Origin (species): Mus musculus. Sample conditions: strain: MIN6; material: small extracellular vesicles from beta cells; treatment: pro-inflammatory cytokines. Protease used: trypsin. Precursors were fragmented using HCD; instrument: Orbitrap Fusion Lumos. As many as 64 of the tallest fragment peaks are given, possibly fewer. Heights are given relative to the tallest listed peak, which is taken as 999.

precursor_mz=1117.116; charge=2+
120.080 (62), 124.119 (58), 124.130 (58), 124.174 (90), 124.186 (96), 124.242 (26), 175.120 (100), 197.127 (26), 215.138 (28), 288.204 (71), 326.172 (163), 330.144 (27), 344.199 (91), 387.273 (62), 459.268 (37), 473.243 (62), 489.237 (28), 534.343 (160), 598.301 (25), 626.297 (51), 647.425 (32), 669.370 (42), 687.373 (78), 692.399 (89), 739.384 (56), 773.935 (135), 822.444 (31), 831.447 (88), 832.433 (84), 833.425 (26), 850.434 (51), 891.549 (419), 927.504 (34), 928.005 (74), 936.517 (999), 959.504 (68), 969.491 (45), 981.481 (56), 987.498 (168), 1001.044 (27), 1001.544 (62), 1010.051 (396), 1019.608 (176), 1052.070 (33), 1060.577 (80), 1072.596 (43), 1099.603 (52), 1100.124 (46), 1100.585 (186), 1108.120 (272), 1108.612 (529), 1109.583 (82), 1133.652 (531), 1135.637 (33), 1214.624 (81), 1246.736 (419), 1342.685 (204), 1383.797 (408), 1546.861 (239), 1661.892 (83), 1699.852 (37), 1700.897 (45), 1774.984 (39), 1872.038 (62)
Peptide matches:
1) LTFPLDYHLNQPFIFVLR (75%)
2) LTFPLDYHLNQPFLFVLR (20%)
Measured neutral mass: 2232.217 Da
Peak assignments (best match):
y_1 175.120
y_2 288.204
y_3 387.273
y_4 534.343
y_5 647.425
y_7 891.549
y_8 1019.608
y_9 1133.652
y_10 1246.736
y_11 1383.797
y_11²⁺ 692.399
y_12 1546.861
y_12²⁺ 773.935
y_13 1661.892
y_13²⁺ 831.447
y_14 1774.984
y_15 1872.038
y_15²⁺ 936.517
y_16²⁺ 1010.051
y_17²⁺ 1060.577
b_2 215.138
b_6 687.373
b_7 850.434
b_8 987.498
b_9 1100.585
b_10 1214.624
b_11 1342.685
y_13-H2O²⁺ 822.444
y_15-H2O²⁺ 927.504
y_15-NH3²⁺ 928.005
y_16-H2O²⁺ 1001.044
y_16-NH3²⁺ 1001.544
y_17-NH3²⁺ 1052.070
b_2-H2O 197.127
b_3-H2O 344.199
b_6-H2O 669.370
b_7-H2O 832.433
b_8-H2O 969.491
a_8 959.504
precursor-H2O²⁺ 1108.120
precursor-NH3²⁺ 1108.612
int. PLD 326.172
int. FPLD 473.243
int. PLDY 489.237
int. PLDYH 626.297
int. PLDYHL 739.384
immonium F 120.080